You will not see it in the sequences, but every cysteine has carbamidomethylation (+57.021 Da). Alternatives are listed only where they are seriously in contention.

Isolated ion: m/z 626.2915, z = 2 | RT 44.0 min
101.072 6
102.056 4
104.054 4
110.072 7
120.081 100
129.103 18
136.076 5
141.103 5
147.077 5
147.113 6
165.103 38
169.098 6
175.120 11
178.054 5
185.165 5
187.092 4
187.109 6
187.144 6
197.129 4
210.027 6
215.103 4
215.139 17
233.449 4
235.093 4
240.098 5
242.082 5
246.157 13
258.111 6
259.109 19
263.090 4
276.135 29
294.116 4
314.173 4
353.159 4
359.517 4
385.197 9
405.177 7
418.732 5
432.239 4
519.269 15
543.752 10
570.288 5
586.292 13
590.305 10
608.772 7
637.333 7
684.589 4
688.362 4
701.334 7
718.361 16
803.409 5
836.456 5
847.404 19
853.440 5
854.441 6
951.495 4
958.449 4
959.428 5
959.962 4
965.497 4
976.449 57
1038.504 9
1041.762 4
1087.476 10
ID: FQEEQASWAR
Conf.: near certain, 99%
Precursor mass error: +0.4 ppm
Explained intensity: 56%
Bonds covered: 8 of 9
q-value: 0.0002
Order not shown by the fragments: F1-Q2
Assigned peaks:
101.072 6 imm(Q)
102.056 4 imm(E)
104.054 4 ?
110.072 7 ?
120.081 100 imm(F)
129.103 18 ?
136.076 5 ?
141.103 5 ?
147.077 5 ?
147.113 6 ?
165.103 38 ?
169.098 6 ?
175.120 11 y1
178.054 5 ?
185.165 5 ?
187.092 4 ?
187.109 6 ?
187.144 6 ?
197.129 4 ?
210.027 6 ?
215.103 4 ?
215.139 17 ?
233.449 4 ?
235.093 4 ?
240.098 5 internal QE-H2O
242.082 5 ?
246.157 13 y2
258.111 6 internal QE
259.109 19 b2-NH3
263.090 4 ?
276.135 29 b2
294.116 4 ?
314.173 4 ?
353.159 4 ?
359.517 4 ?
385.197 9 ?
405.177 7 b3
418.732 5 ?
432.239 4 y3
519.269 15 y4
543.752 10 y9-H2O 2+
570.288 5 ?
586.292 13 ?
590.305 10 y5
608.772 7 ?
637.333 7 ?
684.589 4 ?
688.362 4 ?
701.334 7 y6-NH3
718.361 16 y6
803.409 5 ?
836.456 5 ?
847.404 19 y7
853.440 5 ?
854.441 6 ?
951.495 4 ?
958.449 4 y8-H2O
959.428 5 y8-NH3
959.962 4 ?
965.497 4 ?
976.449 57 y8
1038.504 9 ?
1041.762 4 ?
1087.476 10 y9-NH3

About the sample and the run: This one is from Marchantia polymorpha. The sample was digested using trypsin. Recorded with HCD fragmentation (instrument: Q Exactive).